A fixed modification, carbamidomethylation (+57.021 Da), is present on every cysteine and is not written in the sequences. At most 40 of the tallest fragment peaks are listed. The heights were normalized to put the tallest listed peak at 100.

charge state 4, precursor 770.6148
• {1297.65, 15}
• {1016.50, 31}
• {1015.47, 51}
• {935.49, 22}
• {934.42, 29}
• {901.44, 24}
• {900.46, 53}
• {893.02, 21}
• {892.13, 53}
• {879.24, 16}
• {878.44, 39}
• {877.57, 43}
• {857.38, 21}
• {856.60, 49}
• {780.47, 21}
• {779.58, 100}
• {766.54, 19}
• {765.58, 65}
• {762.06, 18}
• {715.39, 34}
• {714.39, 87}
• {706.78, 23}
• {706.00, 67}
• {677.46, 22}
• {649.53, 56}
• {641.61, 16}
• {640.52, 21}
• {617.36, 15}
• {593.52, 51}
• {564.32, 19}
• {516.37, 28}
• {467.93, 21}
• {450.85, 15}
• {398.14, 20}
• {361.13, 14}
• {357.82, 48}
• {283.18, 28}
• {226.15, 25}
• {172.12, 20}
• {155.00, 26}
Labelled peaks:
357.82 → y7(2+)
361.13 → y3
398.14 → b5
450.85 → y9(2+)
467.93 → b10(2+)
516.37 → b11(2+)
593.52 → b13(2+)
617.36 → y6
649.53 → y13(2+)
677.46 → b15(2+)
706.00 → b16(2+)
714.39 → y7
715.39 → y7 iso1
762.06 → y16(2+)
779.58 → b17(2+)
856.60 → b19(2+)
892.13 → b20(2+)
900.46 → y9
901.44 → y9 iso1
934.42 → b10
935.49 → b10 iso1
1015.47 → y10
1016.50 → y10 iso1
1297.65 → y13
Proposed sequence: GGPGERGEHGPPGPAGFPGAPGQN(deam)GEPGAKGER (very high, 98%)
Modifications: deamidation on N24; Calculated mass: 3078.4292 Da; Mass error: +0.3 ppm; Matched intensity: 69%; Backbone bonds with an ion: 14 of 32; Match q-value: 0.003; Measured neutral mass: 3078.430 Da; Order not fixed by the main ion series: G1-E5, R6-G10, P12-G13, P14-A15, P18-G19, P21-Q23, G25-E26, G28-K30, G31-R33

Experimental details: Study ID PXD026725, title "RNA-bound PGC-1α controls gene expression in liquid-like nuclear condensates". organism=Mus musculus. The study asks how the C-terminal domain of the transcriptional coactivator PGC-1α binds RNA and assembles protein complexes in muscle cells. Recombinant His-tagged PGC-1α CTD was used to pull down interacting proteins from C2C12 myotube nuclear extracts, with or without RNase treatment, against no-bait controls; TMT proteomics was also performed. Digest: trypsin. Low-resolution MS/MS; allow 0.5 m/z on fragment masses.